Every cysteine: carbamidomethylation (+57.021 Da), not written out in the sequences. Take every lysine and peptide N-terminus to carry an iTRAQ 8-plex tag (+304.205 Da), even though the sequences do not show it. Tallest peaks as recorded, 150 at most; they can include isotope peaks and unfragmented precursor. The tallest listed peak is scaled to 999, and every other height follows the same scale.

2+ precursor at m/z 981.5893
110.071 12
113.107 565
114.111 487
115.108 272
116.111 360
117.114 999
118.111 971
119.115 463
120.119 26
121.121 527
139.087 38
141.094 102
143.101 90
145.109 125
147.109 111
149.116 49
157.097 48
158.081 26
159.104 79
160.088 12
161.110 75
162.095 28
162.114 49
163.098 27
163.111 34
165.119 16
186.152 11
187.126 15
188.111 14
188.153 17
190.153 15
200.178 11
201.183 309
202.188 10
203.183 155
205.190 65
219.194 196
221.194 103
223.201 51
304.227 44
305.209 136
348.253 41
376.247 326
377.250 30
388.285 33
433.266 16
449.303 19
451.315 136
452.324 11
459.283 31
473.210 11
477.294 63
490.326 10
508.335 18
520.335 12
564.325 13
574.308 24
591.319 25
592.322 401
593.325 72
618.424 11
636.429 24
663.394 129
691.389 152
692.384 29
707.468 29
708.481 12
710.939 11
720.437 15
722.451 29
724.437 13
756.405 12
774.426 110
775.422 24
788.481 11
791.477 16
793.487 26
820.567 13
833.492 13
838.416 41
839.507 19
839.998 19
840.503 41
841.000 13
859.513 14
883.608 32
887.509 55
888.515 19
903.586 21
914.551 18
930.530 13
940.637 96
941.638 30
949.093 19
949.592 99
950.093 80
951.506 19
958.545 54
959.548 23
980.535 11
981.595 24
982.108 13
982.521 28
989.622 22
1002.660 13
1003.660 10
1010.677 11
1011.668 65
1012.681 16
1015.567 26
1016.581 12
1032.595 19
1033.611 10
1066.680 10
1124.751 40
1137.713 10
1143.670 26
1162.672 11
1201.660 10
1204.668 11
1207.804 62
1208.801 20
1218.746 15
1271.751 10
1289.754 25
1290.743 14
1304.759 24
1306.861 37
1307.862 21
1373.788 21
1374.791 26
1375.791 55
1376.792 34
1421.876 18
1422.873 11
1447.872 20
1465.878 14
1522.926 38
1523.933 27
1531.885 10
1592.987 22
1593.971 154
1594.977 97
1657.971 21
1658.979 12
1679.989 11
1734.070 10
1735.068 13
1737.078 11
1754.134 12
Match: ATDVM[+15.9949]LAGKK (confidence 0.99)
Elemental formula: C65[13C]21H152N21[15N]3O24S
Theoretical neutral mass: 1961.1748 Da
Error: -5.5 ppm
Backbone bonds with an ion: 9 of 9
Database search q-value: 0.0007
Species: Phaeodactylum tricornutum
Observed mass: 1961.164 Da
Order taken from the database: none
Marked peaks:
reporter	117.11
reporter	118.11
reporter	113.11
reporter	121.12
reporter	114.11
reporter	119.12
b(3)	592.32
reporter	116.11
b(1)	376.25
reporter	115.11
b(4)	691.39
intact tag	305.21
y(1)	451.32
a(4)	663.39
b(5)-CH4SO	774.43
precursor-CH4SO^2	949.59
y(3)	940.64
precursor-CH4SO^2 13C	950.09
b(3) 13C	593.33
y(4)	1011.67
b(2)	477.29
b(6)-CH4SO	887.51
b(7)-CH4SO	958.55
a(1)	348.25
b(5)	838.42
y(5)	1124.75
y(9)-CH4SO	1522.93
y(7)-CH4SO	1306.86
y(2)	883.61
b(2)-H2O	459.28
y(3) 13C	941.64
b(1) 13C	377.25
y(9)-CH4SO 13C	1523.93
b(8)-CH4SO	1015.57
reporter	120.12
b(3)-H2O	574.31
b(7)-CH4SO 13C	959.55
y(7)-CH4SO 13C	1307.86
b(9)-CH4SO	1447.87
a(2)	449.30
b(6)	951.51
b(6)-CH4SO 13C	888.52
y(8)-CH4SO	1421.88
a(3)	564.33
y(8)-CH4SO 13C	1422.87

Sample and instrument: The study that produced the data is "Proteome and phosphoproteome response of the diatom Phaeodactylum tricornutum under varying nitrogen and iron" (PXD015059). The sample was taken from Phaeodactylum tricornutum. Recorded for this sample: material: cells. Proteins were proteolysed with trypsin. Note that the instrument was LTQ Orbitrap Velos.